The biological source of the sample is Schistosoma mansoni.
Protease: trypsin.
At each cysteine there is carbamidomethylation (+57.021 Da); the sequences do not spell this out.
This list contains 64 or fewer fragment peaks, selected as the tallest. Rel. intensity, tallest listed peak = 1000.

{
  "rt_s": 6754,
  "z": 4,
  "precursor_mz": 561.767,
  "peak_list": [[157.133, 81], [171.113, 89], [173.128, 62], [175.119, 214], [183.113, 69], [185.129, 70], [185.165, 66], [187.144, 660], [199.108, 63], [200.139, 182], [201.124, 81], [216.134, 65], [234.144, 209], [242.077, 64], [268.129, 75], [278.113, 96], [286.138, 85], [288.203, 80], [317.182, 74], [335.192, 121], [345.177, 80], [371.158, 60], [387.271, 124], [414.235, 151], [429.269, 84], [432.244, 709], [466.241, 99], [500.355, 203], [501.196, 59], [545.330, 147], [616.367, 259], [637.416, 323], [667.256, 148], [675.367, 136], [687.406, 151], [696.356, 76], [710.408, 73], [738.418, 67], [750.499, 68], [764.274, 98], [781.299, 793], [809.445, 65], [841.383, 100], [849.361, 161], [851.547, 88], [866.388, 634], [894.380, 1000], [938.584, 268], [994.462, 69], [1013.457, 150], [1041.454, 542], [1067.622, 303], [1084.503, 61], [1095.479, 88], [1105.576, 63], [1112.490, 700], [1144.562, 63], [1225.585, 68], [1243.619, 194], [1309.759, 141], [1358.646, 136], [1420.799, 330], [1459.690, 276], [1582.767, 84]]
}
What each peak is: 234.144: y2 | 335.192: y3 | 432.244: y4 | 545.330: y5 | 616.367: y6 | 687.406: y7 | 667.256: b5 | 781.299: b6 | 894.380: b7 | 1041.454: b8 | 1112.490: b9 | 1225.585: b10 | 216.134: y2-H2O | 317.182: y3-H2O | 414.235: y4-H2O | 371.158: b3-H2O | 764.274: b6-NH3 | 866.388: a7 | 1013.457: a8 | 157.133: internal AL-CO | 171.113: internal LG | 185.129: internal AL | 199.108: internal PT | 286.138: internal LGD
First choice: HNHYDNIFALGDCAALPTSK, very strong
Matched intensity: 54%; Backbone bonds with an ion: 12 of 19; Source protein: Sulfide:quinone oxidoreductase, mitochondrial (A0A3Q0KGN3); Protein positions: 361-380; Protein's organism: Schistosoma mansoni; Precursor neutral mass: 2243.039 Da; Residues whose order the peaks leave open: H1-D5, G11-C13, S19-K20